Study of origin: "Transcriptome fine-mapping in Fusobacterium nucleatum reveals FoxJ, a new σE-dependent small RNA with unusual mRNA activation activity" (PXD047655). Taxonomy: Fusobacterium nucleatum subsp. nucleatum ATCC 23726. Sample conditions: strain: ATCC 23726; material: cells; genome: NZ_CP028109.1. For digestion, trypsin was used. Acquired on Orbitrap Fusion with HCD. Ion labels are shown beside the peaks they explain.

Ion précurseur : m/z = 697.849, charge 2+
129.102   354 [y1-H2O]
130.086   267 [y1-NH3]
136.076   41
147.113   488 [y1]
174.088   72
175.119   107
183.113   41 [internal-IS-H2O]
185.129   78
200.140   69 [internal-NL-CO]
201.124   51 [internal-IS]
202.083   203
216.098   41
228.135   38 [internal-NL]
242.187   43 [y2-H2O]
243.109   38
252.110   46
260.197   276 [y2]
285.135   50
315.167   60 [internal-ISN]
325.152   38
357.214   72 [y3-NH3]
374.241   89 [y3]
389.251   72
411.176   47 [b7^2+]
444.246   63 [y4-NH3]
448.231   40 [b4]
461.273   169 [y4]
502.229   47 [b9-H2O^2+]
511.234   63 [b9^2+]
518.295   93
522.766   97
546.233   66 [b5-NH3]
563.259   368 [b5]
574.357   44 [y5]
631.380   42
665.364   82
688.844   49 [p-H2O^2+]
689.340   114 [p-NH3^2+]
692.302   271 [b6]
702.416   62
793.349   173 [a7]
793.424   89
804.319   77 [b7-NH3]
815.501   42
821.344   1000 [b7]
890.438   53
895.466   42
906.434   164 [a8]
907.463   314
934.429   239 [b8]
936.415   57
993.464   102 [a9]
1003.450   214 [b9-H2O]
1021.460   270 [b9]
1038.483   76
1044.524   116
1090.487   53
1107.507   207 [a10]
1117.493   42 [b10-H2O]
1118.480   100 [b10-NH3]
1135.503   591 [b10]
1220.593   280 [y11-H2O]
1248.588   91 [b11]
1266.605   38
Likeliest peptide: RGFSDEEISNLK
Assignment confidence: almost certain, 99%
Other candidates: none found
Mods: none
Molecular formula: C59H95N17O22
Matched intensity: 77%
Backbone bonds with an ion: 8 of 11
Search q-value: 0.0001
Protein: Acyl-[acyl-carrier-protein]--UDP-N-acetylglucosamine O-acyltransferase (lpxA, Q8RFU2)
Protein positions: 200-211
Measured neutral mass: 1393.683 Da
Probably mixed in: NSFHNQFELTR, charge 2, m/z 696.84; its peaks: y1 175.119, b2 202.083, y3 389.251, y4 518.295, y5 665.364, y6 793.424, y7 907.463, y8 1044.524